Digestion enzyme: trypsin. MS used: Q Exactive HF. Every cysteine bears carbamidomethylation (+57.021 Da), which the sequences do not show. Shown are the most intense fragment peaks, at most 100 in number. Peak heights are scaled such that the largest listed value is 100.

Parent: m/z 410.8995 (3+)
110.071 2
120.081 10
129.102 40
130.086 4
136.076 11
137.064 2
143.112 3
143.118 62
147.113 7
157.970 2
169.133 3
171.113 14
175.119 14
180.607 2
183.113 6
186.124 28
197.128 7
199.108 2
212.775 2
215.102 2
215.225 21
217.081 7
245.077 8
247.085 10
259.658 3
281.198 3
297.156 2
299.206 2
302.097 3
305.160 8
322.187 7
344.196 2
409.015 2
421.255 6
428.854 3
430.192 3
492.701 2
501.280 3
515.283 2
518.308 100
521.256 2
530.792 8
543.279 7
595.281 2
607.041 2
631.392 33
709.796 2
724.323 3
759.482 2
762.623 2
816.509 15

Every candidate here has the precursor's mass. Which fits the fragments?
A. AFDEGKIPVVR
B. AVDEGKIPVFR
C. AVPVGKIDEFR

Option: B; peptide: AVDEGKIPVFR. Matched b and y ions per candidate: 1 for A, 10 for B and 4 for C.

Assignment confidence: 99%
Assigned peaks: 518.308 (y4) | 143.118 (a2) | 631.392 (y5) | 186.124 (int. GK) | 816.509 (y7) | 175.119 (y1) | 171.113 (b2) | 120.081 (F immonium) | 305.160 (y2-NH3) | 245.077 (int. DE) | 530.792 (y9^2) | 217.081 (int. DE-CO) | 322.187 (y2) | 197.128 (int. PV) | 421.255 (y3) | 501.280 (y4-NH3) | 430.192 (int. DEGK) | 302.097 (int. DEG) | 169.133 (int. PV-CO) | 259.658 (y4^2) | 215.102 (int. VD) | 759.482 (y6) | 299.206 (int. GKI) | 344.196 (int. PVF)